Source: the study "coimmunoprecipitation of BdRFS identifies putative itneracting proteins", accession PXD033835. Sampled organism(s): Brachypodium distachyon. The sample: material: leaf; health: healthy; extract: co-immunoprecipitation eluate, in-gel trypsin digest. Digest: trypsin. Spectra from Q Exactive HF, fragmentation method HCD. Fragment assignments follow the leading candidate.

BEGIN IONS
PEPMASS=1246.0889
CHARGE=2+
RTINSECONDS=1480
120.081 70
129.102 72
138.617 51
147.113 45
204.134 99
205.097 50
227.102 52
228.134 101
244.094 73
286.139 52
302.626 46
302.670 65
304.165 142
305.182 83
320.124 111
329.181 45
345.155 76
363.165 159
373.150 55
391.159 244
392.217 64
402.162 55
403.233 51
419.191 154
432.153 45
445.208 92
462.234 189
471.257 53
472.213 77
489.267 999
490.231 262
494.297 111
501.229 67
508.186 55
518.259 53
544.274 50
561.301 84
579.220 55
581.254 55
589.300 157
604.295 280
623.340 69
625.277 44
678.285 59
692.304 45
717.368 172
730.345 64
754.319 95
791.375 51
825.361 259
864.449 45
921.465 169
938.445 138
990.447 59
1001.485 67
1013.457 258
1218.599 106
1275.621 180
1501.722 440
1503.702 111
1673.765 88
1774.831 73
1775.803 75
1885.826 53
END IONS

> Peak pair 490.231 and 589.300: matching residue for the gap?
Gap 99.069: valine (V), residue mass 99.068.

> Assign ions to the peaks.
y1 = 147.11; y2 = 204.13; y3 = 305.18; y4 = 392.22; y5 = 489.27; y6 = 604.30; y8 = 864.45; y9 = 921.47; y12 = 1218.60; y13 = 1275.62; y15 = 1501.72; y17 = 1673.77; y18 = 1774.83; y20++ = 1001.49; b3 = 244.09; b4 = 391.16; b5 = 490.23; b6 = 589.30; b7 = 717.37; b10 = 990.45; y1-H2O = 129.10; y5-H2O = 471.26; y19-NH3 = 1885.83; b4-H2O = 373.15; b5-H2O = 472.21; a4 = 363.17; a5 = 462.23; a6 = 561.30; int. GF = 205.10; int. PE = 227.10; int. VQ = 228.13; int. PST = 286.14; int. GFV = 304.17; int. DGF = 320.12; int. VQT = 329.18; int. QTGD = 402.16; int. GFVV = 403.23; int. DGFV = 419.19; int. PEGPAE = 581.25; imm(F) = 120.08

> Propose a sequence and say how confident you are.
ADGFVVQTGDPEGPAEGFIDPSTGK (0.99)

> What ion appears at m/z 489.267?
The ion y5 gives the peak at m/z 489.267; it corresponds to the last 5 residues (PSTGK), charge 1+.